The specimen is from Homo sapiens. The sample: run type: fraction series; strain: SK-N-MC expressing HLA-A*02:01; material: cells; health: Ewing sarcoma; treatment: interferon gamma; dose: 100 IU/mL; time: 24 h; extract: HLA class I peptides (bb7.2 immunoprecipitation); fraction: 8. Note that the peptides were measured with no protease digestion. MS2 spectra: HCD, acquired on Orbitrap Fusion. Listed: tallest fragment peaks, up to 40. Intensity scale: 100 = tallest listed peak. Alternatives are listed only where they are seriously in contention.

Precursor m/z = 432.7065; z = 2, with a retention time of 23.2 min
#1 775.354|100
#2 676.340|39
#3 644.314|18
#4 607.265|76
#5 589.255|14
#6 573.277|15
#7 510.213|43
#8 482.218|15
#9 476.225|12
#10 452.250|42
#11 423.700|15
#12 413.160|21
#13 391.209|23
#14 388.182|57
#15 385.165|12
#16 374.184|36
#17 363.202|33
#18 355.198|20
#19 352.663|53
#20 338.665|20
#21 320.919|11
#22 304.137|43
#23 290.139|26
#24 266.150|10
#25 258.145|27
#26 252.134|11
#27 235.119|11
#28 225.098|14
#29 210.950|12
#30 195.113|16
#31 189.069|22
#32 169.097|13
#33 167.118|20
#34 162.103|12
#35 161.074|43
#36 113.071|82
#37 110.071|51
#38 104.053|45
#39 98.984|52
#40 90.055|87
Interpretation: GMSHPPPAA
Reliability: near certain
Chemical formula: C37H57N11O11S; Precursor mass error: +2.9 ppm; Intensity explained: 74%; Source protein: UV excision repair protein RAD23 homolog A (RAD23A, P54725); Protein positions: 110-118; Organism: Homo sapiens; Measured neutral mass: 863.398 Da; Order not fixed by the main ion series: G1-M2, S3-H4
Fragment annotation: 90.06 is y1; 104.05 is imm. M; 110.07 is imm. H; 161.07 is a2; 167.12 is internal-PP-CO; 169.10 is internal-PA; 189.07 is b2; 195.11 is internal-PP; 225.10 is internal-SH; 235.12 is internal-HP; 258.15 is y3; 266.15 is internal-PPA; 304.14 is b6++; 352.66 is b7++; 355.20 is y4; 363.20 is internal-PPPA; 385.17 is a4; 388.18 is b8++; 413.16 is b4; 423.70 is precursor-H2O++; 452.25 is y5; 482.22 is a5; 510.21 is b5; 589.26 is b6-H2O; 607.27 is b6; 676.34 is y7; 775.35 is b8